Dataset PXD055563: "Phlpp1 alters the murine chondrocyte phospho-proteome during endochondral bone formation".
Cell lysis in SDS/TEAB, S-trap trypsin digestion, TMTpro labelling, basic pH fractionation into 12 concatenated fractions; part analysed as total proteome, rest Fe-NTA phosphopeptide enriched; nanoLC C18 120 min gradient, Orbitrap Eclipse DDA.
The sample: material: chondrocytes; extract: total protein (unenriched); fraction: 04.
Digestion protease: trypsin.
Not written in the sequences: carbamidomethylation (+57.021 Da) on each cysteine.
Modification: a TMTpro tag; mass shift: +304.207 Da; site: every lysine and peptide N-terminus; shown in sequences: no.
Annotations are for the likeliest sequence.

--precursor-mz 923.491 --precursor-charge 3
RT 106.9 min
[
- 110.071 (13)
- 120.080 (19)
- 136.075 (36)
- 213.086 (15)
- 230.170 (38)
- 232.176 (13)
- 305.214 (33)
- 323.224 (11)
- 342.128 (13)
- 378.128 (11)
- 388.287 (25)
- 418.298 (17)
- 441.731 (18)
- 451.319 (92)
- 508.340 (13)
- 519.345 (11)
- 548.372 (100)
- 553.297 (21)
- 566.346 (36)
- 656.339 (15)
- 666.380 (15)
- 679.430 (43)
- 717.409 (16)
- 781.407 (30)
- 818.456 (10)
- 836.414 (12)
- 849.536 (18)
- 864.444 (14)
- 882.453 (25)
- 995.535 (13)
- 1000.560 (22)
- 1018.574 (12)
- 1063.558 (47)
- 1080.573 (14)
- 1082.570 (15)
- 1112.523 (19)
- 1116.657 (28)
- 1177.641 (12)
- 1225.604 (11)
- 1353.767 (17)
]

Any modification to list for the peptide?
Yes, this peptide carries oxidation on M1 and oxidation on M14.

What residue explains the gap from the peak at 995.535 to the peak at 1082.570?
Gap: 87.035 | Match: serine (S) | Residue mass: 87.032

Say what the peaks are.
immonium Y = 136.075; cleaved tag = 305.214; y1+ = 451.319; b2+ = 553.297; y2+ = 566.346; b3+ = 666.380; y3+ = 679.430; b4-CH4SO+ = 717.409; b4+ = 781.407; b5-CH4SO+ = 818.456; y5+ = 849.536; b5-H2O+ = 864.444; b5+ = 882.453; b6+ = 995.535; b7-CH4SO+ = 1018.574; b7+ = 1082.570; y8-CH4SO+ = 1116.657; b8-H2O+ = 1177.641

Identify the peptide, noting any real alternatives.
M[+15.9949]TLDTLSIYETPSM[+15.9949]GLLDK (99%)

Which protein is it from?
Eukaryotic translation initiation factor 3 subunit B (Eif3b, Q8JZQ9), residues 430 to 448.

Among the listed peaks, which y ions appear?
y1, y2, y3 and y5.

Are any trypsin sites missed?
Zero.